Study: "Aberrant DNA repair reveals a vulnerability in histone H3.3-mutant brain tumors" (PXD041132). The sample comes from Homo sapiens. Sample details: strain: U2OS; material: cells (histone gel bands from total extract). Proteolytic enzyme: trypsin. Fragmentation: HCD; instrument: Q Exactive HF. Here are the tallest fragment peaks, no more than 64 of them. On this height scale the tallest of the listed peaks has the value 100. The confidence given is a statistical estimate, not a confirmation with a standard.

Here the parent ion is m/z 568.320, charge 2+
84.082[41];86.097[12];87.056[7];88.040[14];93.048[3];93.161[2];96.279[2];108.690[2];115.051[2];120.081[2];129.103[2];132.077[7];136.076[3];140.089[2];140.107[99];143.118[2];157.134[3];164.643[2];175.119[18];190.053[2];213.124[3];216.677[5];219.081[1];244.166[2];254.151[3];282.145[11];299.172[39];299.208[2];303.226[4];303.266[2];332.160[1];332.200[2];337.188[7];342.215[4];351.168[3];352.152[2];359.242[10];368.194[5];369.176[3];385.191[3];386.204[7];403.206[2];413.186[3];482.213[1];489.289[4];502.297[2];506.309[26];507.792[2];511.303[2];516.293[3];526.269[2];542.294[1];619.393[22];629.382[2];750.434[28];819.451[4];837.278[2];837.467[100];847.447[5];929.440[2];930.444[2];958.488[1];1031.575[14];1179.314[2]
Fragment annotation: {"175.119": "y1 +R", "359.242": "y2 +K[Propionyl]", "506.309": "y3 +F", "619.393": "y4 +L", "750.434": "y5 +M", "837.467": "y6 +S", "511.303": "y7^2 +K[Propionyl]", "299.172": "b2 +NK[Propionyl]", "386.204": "b3 +S", "342.215": "y2-NH3", "489.289": "y3-NH3", "819.451": "y6-H2O", "502.297": "y7-H2O^2", "282.145": "b2-NH3", "368.194": "b3-H2O", "369.176": "b3-NH3", "87.056": "a1", "219.081": "internal SM", "332.200": "internal FK[Propionyl]", "86.097": "immonium L/I", "120.081": "immonium F"}
First choice: NK[Propionyl]SMLFK[Propionyl]R, fairly high
Bond coverage: 7 of 7
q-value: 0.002
From protein: NADH dehydrogenase [ubiquinone] 1 beta subcomplex subunit 1 (NDUFB1, O75438)
Protein positions: 40-47
Organism: Homo sapiens
Precursor neutral mass: 1134.625 Da
Order not fixed by the main ion series: none